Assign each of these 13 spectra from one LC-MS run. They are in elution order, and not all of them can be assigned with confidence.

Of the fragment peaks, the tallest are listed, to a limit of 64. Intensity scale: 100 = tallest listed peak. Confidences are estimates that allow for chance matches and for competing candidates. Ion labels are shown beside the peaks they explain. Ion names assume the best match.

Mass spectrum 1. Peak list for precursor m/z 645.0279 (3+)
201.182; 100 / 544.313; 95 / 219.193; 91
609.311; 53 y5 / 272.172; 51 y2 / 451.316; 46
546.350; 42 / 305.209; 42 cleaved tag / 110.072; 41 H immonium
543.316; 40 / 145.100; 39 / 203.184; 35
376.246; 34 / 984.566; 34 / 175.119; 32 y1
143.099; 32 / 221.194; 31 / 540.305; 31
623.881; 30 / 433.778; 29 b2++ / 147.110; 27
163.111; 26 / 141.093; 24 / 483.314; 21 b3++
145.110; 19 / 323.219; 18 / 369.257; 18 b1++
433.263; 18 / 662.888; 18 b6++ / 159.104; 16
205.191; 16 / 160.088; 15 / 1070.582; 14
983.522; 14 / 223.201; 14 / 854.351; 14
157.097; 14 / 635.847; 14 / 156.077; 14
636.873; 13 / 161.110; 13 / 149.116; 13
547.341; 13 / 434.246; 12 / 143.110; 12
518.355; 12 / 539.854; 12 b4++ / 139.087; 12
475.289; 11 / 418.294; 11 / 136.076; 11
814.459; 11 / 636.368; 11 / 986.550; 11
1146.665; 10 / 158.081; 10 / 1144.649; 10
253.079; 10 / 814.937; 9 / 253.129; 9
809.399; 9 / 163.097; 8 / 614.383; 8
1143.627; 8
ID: (itraq8)-K(itraq8)EVIMDHAEPR
Probability: 99%
Also possible: none in contention

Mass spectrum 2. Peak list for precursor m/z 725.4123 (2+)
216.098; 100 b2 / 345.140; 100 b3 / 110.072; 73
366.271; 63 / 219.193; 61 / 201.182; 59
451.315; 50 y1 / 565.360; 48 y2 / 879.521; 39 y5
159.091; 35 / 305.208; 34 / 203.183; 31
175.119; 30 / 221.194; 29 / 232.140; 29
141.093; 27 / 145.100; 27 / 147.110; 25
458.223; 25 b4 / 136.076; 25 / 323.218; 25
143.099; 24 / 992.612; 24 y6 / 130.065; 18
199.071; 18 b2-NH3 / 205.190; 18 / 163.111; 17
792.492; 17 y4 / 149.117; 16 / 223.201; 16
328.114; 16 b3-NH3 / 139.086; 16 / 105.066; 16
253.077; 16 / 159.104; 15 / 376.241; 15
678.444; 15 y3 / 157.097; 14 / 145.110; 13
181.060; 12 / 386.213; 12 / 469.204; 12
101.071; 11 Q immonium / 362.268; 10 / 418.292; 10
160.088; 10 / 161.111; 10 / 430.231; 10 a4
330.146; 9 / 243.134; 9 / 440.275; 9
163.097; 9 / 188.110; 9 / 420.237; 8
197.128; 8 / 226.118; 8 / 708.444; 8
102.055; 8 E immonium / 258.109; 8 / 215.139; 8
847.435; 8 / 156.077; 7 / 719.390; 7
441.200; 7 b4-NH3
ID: SQEILSNINK(itraq8)
Probability: 99%
Also possible: none in contention

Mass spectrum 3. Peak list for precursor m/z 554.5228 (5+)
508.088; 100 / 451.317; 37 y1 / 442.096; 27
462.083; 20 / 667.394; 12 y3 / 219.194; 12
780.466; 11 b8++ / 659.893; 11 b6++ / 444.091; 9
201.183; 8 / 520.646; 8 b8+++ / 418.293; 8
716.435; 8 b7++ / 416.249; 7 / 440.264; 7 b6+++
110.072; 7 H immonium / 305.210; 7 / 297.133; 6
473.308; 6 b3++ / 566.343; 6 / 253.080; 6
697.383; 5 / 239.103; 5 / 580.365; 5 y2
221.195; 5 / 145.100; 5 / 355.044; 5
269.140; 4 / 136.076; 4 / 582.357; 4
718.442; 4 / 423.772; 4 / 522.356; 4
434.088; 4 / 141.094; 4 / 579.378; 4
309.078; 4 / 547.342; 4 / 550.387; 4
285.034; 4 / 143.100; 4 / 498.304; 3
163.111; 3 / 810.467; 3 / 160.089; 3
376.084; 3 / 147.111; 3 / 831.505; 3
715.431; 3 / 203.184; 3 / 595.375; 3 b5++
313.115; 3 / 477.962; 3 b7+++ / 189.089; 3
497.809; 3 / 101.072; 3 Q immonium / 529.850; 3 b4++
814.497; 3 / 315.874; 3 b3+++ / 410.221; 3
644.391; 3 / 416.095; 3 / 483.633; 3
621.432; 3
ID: (itraq8)-K(itraq8)AHIMEIQLNGGTVSEK(itraq8) via the M+1 peak
Probability: 65%
Also possible: (itraq8)-K(itraq8)AHIMEIQLN(deam)GGTVSEK(itraq8) (confidence 35%)
A deamidated peptide is hard to tell from a heavier isotope of the unmodified one.

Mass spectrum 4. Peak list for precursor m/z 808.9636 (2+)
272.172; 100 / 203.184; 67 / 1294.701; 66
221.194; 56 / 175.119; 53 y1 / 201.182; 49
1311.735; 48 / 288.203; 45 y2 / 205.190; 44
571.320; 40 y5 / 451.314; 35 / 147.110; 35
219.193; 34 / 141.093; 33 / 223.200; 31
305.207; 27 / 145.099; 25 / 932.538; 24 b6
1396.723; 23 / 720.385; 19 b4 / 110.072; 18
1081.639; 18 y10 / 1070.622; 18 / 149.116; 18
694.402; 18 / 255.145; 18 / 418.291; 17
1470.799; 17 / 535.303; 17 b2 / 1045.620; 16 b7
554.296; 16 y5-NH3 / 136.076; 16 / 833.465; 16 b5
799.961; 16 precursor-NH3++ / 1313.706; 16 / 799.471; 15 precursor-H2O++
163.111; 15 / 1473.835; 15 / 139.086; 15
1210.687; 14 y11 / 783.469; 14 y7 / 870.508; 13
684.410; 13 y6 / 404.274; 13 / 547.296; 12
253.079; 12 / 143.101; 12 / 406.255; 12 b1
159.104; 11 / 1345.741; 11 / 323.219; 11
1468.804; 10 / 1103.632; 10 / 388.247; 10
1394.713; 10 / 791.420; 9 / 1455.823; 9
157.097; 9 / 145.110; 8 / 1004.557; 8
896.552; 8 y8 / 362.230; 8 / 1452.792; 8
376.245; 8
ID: (itraq8)-TEGQIVIPGEIR via the M+1 peak
Probability: 99%
Also possible: none in contention

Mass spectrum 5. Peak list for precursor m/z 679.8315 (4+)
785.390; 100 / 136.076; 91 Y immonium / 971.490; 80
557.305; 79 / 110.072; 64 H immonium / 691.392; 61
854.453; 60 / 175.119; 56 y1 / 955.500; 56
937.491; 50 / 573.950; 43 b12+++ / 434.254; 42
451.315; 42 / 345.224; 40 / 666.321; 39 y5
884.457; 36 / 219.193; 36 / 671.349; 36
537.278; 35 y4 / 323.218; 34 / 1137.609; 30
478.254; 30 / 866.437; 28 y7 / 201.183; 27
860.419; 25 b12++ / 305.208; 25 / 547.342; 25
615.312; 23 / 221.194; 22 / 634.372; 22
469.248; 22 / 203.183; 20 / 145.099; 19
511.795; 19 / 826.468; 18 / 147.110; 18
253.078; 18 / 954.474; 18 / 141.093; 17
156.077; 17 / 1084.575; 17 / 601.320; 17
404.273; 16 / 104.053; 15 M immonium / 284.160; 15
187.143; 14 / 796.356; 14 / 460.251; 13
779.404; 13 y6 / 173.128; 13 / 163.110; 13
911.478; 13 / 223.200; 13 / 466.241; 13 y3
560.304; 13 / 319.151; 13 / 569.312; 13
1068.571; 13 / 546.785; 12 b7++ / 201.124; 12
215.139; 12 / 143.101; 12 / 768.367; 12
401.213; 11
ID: (itraq8)-VGIHEHDHFLDDMSLEAYQR
Probability: 90%
Also possible: none in contention

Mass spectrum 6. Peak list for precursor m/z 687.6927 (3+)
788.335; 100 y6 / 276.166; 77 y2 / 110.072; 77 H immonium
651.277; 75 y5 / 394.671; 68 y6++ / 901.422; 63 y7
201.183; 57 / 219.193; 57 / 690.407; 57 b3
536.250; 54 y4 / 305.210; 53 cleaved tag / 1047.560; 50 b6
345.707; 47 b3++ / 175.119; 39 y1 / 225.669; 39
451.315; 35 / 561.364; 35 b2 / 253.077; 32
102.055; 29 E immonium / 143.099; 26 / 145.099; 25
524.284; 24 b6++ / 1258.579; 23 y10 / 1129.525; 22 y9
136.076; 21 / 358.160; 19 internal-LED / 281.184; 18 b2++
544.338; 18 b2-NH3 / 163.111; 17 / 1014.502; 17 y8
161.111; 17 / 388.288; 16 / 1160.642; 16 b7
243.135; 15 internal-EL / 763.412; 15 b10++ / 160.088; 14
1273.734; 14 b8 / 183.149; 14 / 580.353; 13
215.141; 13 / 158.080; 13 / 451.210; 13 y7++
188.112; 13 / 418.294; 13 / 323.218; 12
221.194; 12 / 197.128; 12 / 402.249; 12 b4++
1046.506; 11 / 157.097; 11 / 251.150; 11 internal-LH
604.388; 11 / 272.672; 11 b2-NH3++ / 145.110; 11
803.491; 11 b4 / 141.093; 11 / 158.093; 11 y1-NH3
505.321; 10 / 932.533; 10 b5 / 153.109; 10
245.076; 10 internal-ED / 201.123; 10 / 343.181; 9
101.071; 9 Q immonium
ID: K(itraq8)QELEDILHDMETR
Probability: 60%
Also possible: (itraq8)-KQELEDILHDMETR (confidence 40%)
These differ only in where the modification sits.

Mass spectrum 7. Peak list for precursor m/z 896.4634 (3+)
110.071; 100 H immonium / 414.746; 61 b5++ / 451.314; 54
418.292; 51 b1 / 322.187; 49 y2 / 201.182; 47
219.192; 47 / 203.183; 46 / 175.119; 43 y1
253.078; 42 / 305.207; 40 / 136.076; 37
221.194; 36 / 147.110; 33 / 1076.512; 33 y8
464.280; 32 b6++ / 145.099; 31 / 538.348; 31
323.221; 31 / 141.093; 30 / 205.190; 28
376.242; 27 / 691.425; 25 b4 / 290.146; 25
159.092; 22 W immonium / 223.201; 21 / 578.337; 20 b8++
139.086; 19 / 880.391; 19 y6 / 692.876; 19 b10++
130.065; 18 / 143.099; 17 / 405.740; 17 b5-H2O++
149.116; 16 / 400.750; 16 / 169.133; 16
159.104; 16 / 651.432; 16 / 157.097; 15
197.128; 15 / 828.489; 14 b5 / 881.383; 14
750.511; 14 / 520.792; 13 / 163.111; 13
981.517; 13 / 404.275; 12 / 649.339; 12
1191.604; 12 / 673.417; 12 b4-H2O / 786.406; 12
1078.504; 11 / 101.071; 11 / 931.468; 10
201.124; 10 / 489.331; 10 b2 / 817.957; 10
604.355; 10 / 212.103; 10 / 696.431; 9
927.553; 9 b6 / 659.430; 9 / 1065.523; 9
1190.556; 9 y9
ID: (itraq8)-IATTHVIDN(deam)NLNPVWEENFR
Probability: 50%
Also possible: (itraq8)-IATTHVIDNN(deam)LNPVWEENFR (confidence 30%); (itraq8)-IATTHVIDNNLNPVWEENFR via the M+1 peak (confidence 10%)
A deamidated peptide is hard to tell from a heavier isotope of the unmodified one.

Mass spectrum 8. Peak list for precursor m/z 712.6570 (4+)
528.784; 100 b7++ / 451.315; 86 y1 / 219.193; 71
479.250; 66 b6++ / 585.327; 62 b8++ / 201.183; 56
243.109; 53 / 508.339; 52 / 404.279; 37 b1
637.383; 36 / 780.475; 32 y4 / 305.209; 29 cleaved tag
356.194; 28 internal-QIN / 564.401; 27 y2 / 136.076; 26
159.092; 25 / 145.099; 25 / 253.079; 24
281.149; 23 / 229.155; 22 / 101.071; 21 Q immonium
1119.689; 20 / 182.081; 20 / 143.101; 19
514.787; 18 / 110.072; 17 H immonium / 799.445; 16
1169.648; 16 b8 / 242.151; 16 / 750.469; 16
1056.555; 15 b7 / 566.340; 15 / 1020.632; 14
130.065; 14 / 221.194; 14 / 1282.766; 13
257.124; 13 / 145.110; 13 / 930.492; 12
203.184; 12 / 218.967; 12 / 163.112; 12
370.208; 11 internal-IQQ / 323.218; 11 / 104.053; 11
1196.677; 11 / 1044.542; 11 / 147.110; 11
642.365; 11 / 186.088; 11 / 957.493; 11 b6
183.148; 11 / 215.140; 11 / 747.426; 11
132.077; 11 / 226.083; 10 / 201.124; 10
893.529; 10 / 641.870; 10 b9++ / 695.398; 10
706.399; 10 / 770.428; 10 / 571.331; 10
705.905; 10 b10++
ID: (itraq8)-VHEATDVIIQQINSTISELK(itraq8) via the M+1 peak
Probability: 60%
Also possible: (itraq8)-VHEATDVIIQQIN(deam)STISELK(itraq8) (confidence 20%); another sequence or form (confidence 20%)
A deamidated peptide is hard to tell from a heavier isotope of the unmodified one.

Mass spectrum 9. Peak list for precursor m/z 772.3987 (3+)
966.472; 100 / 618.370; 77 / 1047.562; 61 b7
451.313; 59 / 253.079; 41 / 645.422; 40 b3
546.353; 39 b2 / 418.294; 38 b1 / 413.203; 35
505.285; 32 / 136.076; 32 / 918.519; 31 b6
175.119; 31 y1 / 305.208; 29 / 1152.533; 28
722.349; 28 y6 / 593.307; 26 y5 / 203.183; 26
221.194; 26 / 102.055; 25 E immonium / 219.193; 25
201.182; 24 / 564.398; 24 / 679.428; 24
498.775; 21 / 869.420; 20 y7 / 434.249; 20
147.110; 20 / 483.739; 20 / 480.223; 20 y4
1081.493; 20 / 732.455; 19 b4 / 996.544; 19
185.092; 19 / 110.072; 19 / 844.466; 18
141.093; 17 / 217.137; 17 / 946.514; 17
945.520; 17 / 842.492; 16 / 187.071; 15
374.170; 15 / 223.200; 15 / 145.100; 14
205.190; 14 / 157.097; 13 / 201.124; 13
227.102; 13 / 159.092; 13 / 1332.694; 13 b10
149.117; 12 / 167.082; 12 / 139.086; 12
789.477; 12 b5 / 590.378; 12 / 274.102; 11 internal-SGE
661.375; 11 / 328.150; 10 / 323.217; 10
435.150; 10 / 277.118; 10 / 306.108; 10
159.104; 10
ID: (itraq8)-LQVSGEEVADP(ox)FEISSMR via the M+1 peak
Probability: 90%
Also possible: none in contention

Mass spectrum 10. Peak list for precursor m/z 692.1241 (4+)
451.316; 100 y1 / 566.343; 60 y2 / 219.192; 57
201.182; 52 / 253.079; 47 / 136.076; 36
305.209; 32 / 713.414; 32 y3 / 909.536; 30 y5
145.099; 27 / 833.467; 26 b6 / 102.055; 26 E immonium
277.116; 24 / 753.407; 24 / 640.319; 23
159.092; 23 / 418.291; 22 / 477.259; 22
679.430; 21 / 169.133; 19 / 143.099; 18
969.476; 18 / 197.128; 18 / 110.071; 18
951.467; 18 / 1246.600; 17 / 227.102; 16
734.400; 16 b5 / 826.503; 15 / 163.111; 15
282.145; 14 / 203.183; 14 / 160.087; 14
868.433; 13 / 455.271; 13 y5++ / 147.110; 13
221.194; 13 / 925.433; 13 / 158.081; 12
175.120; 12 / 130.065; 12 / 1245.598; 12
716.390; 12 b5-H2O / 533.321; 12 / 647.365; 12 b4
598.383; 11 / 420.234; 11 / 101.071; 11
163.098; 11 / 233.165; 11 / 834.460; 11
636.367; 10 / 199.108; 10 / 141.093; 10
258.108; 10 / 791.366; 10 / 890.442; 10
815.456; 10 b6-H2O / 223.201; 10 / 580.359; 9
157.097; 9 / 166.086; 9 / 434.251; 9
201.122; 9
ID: (itraq8)-GLGN(deam)SVPELGVAENDVPVFDK(itraq8)
Probability: 60%
Also possible: another sequence or form (confidence 40%)

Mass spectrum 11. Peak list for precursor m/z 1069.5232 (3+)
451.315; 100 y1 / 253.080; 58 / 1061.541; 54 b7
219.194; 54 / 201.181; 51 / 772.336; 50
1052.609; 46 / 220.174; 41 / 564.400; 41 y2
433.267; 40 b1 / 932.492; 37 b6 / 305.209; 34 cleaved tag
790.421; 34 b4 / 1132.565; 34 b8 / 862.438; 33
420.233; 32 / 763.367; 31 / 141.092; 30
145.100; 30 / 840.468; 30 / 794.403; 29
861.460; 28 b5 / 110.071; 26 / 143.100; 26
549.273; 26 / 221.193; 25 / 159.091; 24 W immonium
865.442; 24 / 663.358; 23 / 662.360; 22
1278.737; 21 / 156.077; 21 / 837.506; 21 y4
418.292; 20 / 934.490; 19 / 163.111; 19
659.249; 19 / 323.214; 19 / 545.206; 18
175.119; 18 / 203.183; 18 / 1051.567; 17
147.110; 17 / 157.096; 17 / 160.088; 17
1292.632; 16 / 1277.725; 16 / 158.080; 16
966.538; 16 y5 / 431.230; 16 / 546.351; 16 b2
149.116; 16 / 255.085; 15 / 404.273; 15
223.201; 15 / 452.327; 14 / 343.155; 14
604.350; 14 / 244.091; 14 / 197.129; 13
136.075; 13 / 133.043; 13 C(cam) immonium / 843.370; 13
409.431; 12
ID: (itraq8)-QLEDAAEAC(cam)SFNADANEVESWIK(itraq8) via the M+1 peak
Probability: 80%
Also possible: (itraq8)-QLEDAAEAC(cam)SFN(deam)ADANEVESWIK(itraq8) (confidence 10%); (itraq8)-QLEDAAEAC(cam)SFNADAN(deam)EVESWIK(itraq8) (confidence 5%)
A deamidated peptide is hard to tell from a heavier isotope of the unmodified one.

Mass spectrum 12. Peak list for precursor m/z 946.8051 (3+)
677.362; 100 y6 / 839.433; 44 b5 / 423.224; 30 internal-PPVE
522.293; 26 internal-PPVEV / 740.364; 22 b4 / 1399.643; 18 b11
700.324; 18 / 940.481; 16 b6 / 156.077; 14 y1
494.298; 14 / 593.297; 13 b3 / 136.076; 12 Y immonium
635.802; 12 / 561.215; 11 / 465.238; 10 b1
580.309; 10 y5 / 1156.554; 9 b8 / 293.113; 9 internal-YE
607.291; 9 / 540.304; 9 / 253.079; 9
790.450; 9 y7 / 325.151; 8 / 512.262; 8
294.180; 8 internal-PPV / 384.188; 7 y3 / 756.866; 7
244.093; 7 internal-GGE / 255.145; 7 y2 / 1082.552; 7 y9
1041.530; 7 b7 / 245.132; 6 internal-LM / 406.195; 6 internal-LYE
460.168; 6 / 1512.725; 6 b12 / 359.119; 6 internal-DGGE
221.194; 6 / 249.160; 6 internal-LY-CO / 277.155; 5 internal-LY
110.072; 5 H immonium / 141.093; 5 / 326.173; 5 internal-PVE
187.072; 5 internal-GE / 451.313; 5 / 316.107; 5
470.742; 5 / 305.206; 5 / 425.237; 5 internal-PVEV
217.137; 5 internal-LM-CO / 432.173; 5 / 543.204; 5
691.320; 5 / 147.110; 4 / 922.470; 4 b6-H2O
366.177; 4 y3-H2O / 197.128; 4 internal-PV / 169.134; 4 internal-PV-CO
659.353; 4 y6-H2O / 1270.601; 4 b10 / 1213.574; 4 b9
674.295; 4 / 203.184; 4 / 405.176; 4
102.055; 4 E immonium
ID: (itraq8)-C(cam)GAFVTTDGGELMLYELPPVEVH
Probability: 99%
Also possible: none in contention

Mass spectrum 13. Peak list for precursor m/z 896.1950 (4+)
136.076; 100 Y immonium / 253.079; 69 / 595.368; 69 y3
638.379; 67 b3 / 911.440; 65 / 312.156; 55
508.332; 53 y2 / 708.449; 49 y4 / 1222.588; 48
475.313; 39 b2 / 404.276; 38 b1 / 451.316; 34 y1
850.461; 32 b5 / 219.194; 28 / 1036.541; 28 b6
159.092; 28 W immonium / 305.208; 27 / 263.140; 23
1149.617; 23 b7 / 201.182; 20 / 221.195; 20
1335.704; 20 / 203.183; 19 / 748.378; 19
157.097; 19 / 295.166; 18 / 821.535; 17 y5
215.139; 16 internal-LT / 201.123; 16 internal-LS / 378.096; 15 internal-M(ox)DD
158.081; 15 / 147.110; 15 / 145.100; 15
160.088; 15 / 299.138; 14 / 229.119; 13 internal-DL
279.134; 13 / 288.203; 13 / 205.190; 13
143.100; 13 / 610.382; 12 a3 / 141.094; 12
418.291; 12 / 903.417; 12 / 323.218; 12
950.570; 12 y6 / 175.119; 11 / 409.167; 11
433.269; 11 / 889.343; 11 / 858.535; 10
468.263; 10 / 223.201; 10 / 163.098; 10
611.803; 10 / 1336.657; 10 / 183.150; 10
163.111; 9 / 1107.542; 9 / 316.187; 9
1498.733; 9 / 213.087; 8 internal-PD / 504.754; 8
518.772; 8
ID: (itraq8)-VAYPDWIM(ox)DDAELTNGYEDLEILSGK(itraq8)
Probability: 90%
Also possible: none in contention

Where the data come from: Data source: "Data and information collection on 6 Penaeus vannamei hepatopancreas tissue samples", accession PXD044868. The biological material was derived from Penaeus vannamei. enzyme=trypsin. Spectra from Q Exactive HF.